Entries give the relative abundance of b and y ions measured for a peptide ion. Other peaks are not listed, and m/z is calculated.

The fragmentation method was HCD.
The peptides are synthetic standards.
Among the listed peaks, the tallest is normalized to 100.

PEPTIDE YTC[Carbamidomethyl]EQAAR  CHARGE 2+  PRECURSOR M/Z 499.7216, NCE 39
175.119 = 45 y1, 246.156 = 19 y2, 265.118 = 5 b2, 317.193 = 19 y3, 367.666 = 5 y6++,
445.252 = 41 y4, 574.294 = 46 y5, 734.325 = 100 y6, 835.373 = 52 y7

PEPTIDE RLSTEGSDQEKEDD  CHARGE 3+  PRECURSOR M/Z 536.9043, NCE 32
134.045 = 85 y1, 249.072 = 38 y2, 270.192 = 12 b2, 294.161 = 9 b5++, 357.224 = 16 b3,
458.272 = 59 b4, 506.209 = 41 y4, 587.315 = 100 b5, 635.252 = 45 y5, 644.336 = 92 b6,
680.821 = 14 b12++, 731.368 = 39 b7, 738.334 = 34 b13++, 763.310 = 23 y6, 846.395 = 48 b8,
878.337 = 25 y7, 1103.496 = 11 b10

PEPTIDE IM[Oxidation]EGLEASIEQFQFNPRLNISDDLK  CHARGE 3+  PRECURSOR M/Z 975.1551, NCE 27
147.113 = 8 y1, 260.197 = 42 y2, 261.127 = 64 b2, 375.224 = 14 y3, 390.169 = 26 b3,
447.191 = 37 b4, 490.251 = 3 y4, 560.275 = 16 b5, 577.283 = 7 y5, 585.828 = 7 y10++,
642.849 = 8 y11++, 689.317 = 12 b6, 716.383 = 7 y12++, 760.355 = 11 b7, 780.412 = 26 y13++,
804.410 = 3 y7, 847.387 = 4 b8, 853.947 = 12 y14++, 917.494 = 3 y8, 917.976 = 21 y15++,
960.471 = 3 b9, 982.497 = 48 y16++, 1039.039 = 30 y17++, 1082.555 = 88 y18++, 1089.513 = 3 b10,
1118.074 = 89 y19++, 1170.648 = 16 y10, 1174.091 = 22 b20++, 1182.595 = 93 y20++, 1239.137 = 23 y21++,
1267.648 = 51 y22++, 1284.691 = 8 y11, 1332.169 = 100 y23++, 1405.687 = 7 y24++, 1431.759 = 3 y12,
1559.818 = 14 y13, 1706.886 = 1 y14

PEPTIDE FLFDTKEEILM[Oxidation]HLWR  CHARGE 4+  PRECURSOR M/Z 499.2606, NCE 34
175.119 = 36 y1, 261.160 = 45 b2, 306.174 = 41 y4++, 361.198 = 54 y2, 379.692 = 9 y5++,
436.234 = 27 y6++, 457.580 = 8 y10+++, 474.282 = 60 y3, 491.262 = 33 y11+++, 492.776 = 11 y7++,
529.605 = 8 y12+++, 557.297 = 51 y8++, 578.628 = 33 y13+++, 611.341 = 100 y4, 616.322 = 7 y14+++,
621.819 = 24 y9++, 685.866 = 21 y10++, 736.390 = 27 y11++, 758.377 = 40 y5, 793.903 = 21 y12++,
871.461 = 24 y6, 984.545 = 8 y7, 1113.587 = 8 y8, 1242.630 = 8 y9

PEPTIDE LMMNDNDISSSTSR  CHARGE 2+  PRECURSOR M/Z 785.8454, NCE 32
175.119 = 14 y1, 245.132 = 53 b2, 262.151 = 10 y2, 363.199 = 13 y3, 376.172 = 2 b3,
450.231 = 19 y4, 537.263 = 33 y5, 605.242 = 6 b5, 624.295 = 100 y6, 737.379 = 64 y7,
852.406 = 33 y8, 966.449 = 45 y9, 1081.476 = 39 y10, 1195.519 = 54 y11, 1309.540 = 10 b12,
1326.559 = 55 y12, 1457.599 = 3 y13

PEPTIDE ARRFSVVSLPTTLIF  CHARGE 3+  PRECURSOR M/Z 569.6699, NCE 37
166.086 = 25 y1, 279.170 = 15 y2, 408.746 = 3 b7++, 452.262 = 15 b8++, 508.804 = 80 b9++,
557.330 = 9 b10++, 594.350 = 5 y5, 607.854 = 36 b11++, 618.347 = 1 b5, 658.378 = 100 b12++,
714.920 = 37 b13++, 771.462 = 3 b14++, 1016.600 = 5 b9

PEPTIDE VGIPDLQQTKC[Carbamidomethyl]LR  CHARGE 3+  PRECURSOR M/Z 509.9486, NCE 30
157.097 = 3 b2, 175.119 = 2 y1, 270.181 = 2 b3, 448.234 = 4 y3, 467.250 = 2 y7++,
523.792 = 17 y8++, 576.329 = 2 y4, 581.306 = 12 y9++, 620.821 = 4 b11++, 629.832 = 100 y10++,
677.376 = 6 y5, 686.374 = 3 y11++, 714.885 = 6 y12++, 805.435 = 8 y6, 933.493 = 5 y7,
1046.578 = 2 y8, 1161.604 = 2 y9

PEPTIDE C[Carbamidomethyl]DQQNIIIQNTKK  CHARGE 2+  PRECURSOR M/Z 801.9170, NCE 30
147.113 = 8 y1, 275.208 = 9 y2, 276.065 = 29 b2, 376.255 = 12 y3, 404.123 = 39 b3,
490.298 = 27 y4, 532.182 = 23 b4, 600.359 = 7 y10++, 618.357 = 42 y5, 646.225 = 18 b5,
664.388 = 14 y11++, 721.902 = 8 y12++, 731.441 = 74 y6, 759.309 = 31 b6, 844.525 = 100 y7,
872.393 = 14 b7, 957.609 = 35 y8, 985.477 = 4 b8, 1071.652 = 58 y9, 1199.711 = 24 y10,
1327.769 = 7 y11

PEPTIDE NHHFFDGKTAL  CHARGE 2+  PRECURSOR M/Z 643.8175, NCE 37
132.102 = 20 y1, 203.139 = 15 y2, 252.109 = 100 b2, 304.187 = 3 y3, 389.168 = 32 b3,
399.670 = 3 b6++, 489.303 = 6 y5, 536.236 = 14 b4, 542.752 = 3 b9++, 578.270 = 3 b10++,
683.305 = 4 b5, 751.398 = 5 y7, 798.332 = 11 b6, 855.353 = 10 b7, 898.467 = 5 y8,
983.448 = 5 b8, 1035.526 = 8 y9

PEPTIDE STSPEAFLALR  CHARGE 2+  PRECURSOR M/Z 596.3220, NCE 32
175.119 = 11 y1, 189.087 = 12 b2, 288.203 = 6 y2, 359.240 = 19 y3, 458.766 = 100 y8++,
472.324 = 25 y4, 502.282 = 12 y9++, 619.393 = 45 y5, 690.430 = 86 y6, 819.472 = 50 y7,
916.525 = 97 y8, 1003.557 = 38 y9

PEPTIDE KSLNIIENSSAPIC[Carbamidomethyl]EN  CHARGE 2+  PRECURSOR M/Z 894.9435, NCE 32
133.061 = 12 y1, 329.218 = 3 b3, 422.134 = 82 y3, 443.261 = 3 b4, 535.218 = 2 y4,
556.345 = 25 b5, 627.838 = 2 b12++, 632.271 = 100 y5, 669.429 = 25 b6, 703.308 = 11 y6,
798.472 = 10 b7, 912.515 = 7 b8, 999.547 = 8 b9, 1086.579 = 7 b10, 1157.616 = 36 b11,
1367.753 = 7 b13

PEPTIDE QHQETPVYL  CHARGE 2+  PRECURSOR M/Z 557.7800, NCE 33
132.102 = 28 y1, 266.125 = 21 b2, 295.165 = 100 y2, 312.640 = 8 b5++, 361.167 = 12 b6++,
394.183 = 16 b3, 491.286 = 11 y4, 523.226 = 10 b4, 624.274 = 46 b5, 721.326 = 6 b6,
820.395 = 54 b7, 983.458 = 7 b8